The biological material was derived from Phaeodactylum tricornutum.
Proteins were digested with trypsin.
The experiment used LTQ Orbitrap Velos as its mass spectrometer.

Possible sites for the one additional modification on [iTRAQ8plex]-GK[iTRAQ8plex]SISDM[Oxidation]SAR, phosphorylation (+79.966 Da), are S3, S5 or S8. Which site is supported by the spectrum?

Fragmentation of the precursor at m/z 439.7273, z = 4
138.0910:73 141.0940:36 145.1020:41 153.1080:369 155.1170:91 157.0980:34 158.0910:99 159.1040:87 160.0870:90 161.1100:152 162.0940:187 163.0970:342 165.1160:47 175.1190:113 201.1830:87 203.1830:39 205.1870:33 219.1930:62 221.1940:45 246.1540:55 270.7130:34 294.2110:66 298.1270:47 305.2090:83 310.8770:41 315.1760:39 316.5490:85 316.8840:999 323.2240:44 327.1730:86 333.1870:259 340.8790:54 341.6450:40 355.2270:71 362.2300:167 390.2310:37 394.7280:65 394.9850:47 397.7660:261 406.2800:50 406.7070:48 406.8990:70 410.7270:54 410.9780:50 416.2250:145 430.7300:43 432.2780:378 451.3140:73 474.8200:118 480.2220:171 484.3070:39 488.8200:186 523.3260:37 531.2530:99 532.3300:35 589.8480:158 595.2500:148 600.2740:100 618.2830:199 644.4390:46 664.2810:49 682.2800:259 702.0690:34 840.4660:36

The modification resides on S3; written in full, [iTRAQ8plex]-GK[iTRAQ8plex]S[Phospho]ISDM[Oxidation]SAR. What is seen for y6++ at 341.6450 and y6+ at 682.2800 fits S3 and does not fit S5. Modification at S3 explains y3+ at 333.1870, y4+ at 480.2220 and y6+ at 682.2800; modification at S8 does not.

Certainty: very strong, 99%
What each peak is: y1-NH3+ (158.0910) | y1+ (175.1190) | y2+ (246.1540) | y5++ (298.1270) | whole tag (305.2090) | y3-H2O+ (315.1760) | y3+ (333.1870) | y6++ (341.6450) | b1+ (362.2300) | b2++ (397.7660) | y4-CH4SO+ (416.2250) | b3-H3PO4++ (432.2780) | y4+ (480.2220) | b4-H3PO4++ (488.8200) | y5-CH4SO+ (531.2530) | b5-H3PO4++ (532.3300) | b6-H3PO4++ (589.8480) | y5+ (595.2500) | y6-CH4SO+ (618.2830) | y6-H2O+ (664.2810) | y6+ (682.2800)